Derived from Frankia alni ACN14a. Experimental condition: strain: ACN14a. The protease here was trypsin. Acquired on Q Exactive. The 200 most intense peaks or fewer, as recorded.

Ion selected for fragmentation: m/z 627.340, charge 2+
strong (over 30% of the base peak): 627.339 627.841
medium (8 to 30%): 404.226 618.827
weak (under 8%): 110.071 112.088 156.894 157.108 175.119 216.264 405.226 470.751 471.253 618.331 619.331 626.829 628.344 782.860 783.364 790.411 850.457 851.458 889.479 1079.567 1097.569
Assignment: RAHVLASDGTAR - highly likely, 90%
Modified residues: none; Calculated monoisotopic mass: 1252.6636 Da; Backbone bonds with an ion: 5 of 11; Species: Frankia alni; Neutral mass: 1252.665 Da; Stretches of unproven order: A2-H3, L5-D8, G9-A11
Fragment assignments:
| m/z | ion |
|---|---|
| 110.071 | Imm-H |
| 112.088 | Imm-R-NH3 |
| 157.108 | y1-H2O |
| 175.119 | y1 |
| 404.226 | y4 |
| 405.226 | y4 iso1 |
| 618.331 | parent-H2O²⁺ |
| 618.827 | parent-NH3²⁺ |
| 619.331 | parent-NH3²⁺ iso1 |
| 627.339 | parent²⁺ |
| 627.841 | parent²⁺ iso1 |
| 628.344 | parent²⁺ iso2 |
| 790.411 | y8 |
| 850.457 | b8 |
| 851.458 | b8 iso1 |
| 889.479 | y9 |
| 1079.567 | b11 |
| 1097.569 | y11 |